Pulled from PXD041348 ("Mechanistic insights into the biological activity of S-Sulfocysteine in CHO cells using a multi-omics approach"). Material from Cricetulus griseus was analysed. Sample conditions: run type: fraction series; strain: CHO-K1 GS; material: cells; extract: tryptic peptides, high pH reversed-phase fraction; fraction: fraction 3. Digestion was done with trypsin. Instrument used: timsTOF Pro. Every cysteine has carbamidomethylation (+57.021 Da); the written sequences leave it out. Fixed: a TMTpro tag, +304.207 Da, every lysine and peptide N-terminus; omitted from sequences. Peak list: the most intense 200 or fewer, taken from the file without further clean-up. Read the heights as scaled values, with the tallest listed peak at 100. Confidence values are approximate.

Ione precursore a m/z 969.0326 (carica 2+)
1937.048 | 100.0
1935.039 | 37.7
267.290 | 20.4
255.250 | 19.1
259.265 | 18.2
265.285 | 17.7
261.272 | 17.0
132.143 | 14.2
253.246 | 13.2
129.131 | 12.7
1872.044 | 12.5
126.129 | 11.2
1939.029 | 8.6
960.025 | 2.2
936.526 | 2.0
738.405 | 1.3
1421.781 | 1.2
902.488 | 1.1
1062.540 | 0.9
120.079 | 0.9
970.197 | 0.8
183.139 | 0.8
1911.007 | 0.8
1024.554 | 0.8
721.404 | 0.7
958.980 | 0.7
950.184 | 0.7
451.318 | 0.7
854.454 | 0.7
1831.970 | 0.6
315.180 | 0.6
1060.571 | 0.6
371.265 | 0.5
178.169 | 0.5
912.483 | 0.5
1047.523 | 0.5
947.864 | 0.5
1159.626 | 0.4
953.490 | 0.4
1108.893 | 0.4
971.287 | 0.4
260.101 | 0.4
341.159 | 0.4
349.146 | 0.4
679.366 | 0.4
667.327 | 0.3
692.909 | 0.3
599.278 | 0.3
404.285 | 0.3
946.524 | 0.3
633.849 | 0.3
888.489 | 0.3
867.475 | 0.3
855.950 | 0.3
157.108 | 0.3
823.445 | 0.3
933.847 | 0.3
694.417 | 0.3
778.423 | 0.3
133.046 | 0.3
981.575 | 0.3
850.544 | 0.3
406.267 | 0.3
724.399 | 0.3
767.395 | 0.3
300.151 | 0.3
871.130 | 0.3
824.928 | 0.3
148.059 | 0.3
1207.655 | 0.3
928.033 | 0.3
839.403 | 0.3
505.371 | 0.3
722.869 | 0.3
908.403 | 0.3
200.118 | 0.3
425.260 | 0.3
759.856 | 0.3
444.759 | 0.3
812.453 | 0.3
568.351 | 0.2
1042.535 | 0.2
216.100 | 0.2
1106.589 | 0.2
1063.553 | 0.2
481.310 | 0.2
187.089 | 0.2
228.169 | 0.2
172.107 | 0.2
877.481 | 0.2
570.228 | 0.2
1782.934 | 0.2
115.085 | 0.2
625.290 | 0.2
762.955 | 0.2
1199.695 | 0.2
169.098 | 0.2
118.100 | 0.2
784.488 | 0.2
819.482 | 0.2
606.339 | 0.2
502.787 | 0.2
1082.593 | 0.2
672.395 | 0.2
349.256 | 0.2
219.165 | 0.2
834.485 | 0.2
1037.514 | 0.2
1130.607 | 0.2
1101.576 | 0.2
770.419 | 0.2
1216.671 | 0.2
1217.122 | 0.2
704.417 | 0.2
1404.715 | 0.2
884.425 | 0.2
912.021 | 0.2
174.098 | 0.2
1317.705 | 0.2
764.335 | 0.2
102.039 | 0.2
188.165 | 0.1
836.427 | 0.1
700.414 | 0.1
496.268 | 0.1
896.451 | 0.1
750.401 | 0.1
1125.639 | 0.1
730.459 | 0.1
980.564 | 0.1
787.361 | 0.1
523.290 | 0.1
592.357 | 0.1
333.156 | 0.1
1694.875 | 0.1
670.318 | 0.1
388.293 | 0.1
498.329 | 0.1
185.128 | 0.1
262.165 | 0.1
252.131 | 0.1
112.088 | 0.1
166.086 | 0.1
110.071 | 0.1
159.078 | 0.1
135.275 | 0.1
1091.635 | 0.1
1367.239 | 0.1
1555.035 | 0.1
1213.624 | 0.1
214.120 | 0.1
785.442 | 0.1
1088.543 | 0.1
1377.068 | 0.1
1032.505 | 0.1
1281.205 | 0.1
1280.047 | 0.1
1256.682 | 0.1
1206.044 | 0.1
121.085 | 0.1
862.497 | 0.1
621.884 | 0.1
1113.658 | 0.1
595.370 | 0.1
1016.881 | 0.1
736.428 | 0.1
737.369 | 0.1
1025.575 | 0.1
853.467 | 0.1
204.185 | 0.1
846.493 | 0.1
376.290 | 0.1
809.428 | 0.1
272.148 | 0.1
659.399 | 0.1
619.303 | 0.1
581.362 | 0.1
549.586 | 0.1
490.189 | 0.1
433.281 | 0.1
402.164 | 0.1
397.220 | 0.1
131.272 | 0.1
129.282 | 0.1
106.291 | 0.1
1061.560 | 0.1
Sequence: VESTGVFTTMEK
Conf.: 0.60
Not ruled out: anything else (0.40)
Measured neutral mass: 1936.051 Da
Labelled peaks:
y1 451.318
y4 812.453
y6 1060.571
y7 1159.626
y8 1216.671
y9 1317.705
y10 1404.715
y11^2+ 767.395
b1 404.285
b4 721.404
b5 778.423
b6 877.481
b7 1024.554
a1 376.290
a3 592.357
precursor-18^2+ 960.025
precursor 1937.048
Imm-F 120.079
reporter ion 126.129
reporter ion 129.131
reporter ion 132.143